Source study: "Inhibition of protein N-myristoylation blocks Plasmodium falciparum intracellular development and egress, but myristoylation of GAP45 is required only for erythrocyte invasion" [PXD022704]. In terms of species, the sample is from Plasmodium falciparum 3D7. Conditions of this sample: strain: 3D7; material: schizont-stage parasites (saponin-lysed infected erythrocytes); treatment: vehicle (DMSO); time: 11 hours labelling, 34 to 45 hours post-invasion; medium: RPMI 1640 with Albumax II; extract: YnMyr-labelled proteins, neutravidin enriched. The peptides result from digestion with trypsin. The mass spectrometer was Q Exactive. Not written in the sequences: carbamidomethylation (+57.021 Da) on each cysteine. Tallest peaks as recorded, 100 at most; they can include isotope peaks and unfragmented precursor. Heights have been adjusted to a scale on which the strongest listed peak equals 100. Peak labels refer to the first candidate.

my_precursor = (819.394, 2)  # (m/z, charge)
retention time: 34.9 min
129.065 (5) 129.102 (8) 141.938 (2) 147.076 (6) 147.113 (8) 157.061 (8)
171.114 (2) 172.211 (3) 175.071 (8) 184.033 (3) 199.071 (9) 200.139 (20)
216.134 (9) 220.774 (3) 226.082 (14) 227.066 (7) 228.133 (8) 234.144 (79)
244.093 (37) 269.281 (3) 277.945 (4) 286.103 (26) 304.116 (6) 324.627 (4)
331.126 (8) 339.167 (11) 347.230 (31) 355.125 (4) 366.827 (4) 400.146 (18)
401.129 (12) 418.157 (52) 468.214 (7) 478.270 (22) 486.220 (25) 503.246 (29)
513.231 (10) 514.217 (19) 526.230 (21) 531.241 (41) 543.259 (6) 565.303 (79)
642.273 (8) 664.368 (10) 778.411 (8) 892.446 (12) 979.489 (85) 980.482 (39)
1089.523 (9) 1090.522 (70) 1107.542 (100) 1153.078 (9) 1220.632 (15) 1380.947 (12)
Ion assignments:
ion	m/z
y10	1107.542
y9	979.489
y5	565.303
y2	234.144
y10-NH3	1090.522
b4	418.157
b5	531.241
internal-EN	244.093
y3	347.230
a5	503.246
b3-H2O	286.103
y4	478.270
internal-NI-CO	200.139
b5-NH3	514.217
b4-H2O	400.146
y11	1220.632
internal-EN-H2O	226.082
b4-NH3	401.129
y6	664.368
b5-H2O	513.231
y2-H2O	216.134
y7	778.411
internal-NI	228.133
y1-H2O	129.102
b2	175.071
b2-H2O	157.061
y1	147.113
b6-NH3	642.273
internal-SEN	331.126
a2	147.076
b3	304.116
Putative IDs:
  SSENIQSNNVSMISK, almost certain
Mods: none
Elemental formula: C65H112N20O27S
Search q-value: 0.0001
Protein's organism: Plasmodium falciparum
Stretches of unproven order: S7-N8